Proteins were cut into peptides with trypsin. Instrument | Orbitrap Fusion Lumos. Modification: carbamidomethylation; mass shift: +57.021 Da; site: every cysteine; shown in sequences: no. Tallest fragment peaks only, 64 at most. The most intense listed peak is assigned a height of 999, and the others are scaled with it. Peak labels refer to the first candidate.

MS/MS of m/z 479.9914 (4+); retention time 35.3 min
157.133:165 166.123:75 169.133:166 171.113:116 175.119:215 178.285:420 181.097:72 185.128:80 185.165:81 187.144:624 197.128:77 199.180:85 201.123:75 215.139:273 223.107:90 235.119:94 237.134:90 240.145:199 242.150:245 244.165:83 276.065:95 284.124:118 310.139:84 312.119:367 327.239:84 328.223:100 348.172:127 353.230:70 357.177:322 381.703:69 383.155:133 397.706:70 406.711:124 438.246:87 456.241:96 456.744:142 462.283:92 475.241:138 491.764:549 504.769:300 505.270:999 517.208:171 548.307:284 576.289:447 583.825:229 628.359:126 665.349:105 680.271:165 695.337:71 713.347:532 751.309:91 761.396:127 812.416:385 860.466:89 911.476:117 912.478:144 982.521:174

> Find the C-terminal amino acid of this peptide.
The residue is arginine (R).

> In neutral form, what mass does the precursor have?
From (m/z − 1.00728) × 4 we get 1915.936 Da.

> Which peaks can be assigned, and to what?
y1 175.12 | y3 475.24 | y4 576.29 | y5 713.35 | y6 812.42 | y6(2+) 406.71 | y8 982.52 | y8(2+) 491.76 | y9(2+) 548.31 | y10(2+) 583.83 | b2 242.15 | b3 357.18 | b4 517.21 | b5 680.27 | b6 751.31 | y5-H2O 695.34 | y5-H2O(2+) 348.17 | y6-H2O(2+) 397.71 | int AL-CO 157.13 | int LG 171.11 | int AL 185.13 | int VH 237.13 | int DC 276.07

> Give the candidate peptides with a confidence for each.
LQDCYAALGIVHTHYR
Match probability: 0.99

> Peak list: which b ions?
b2, b3, b4, b5 and b6.

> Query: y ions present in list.
y1, y3, y4, y5, y6, y8, y9 and y10.

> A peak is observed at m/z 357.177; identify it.
m/z 357.177 is due to b3, that is, the first 3 residues (LQD), charge 1+.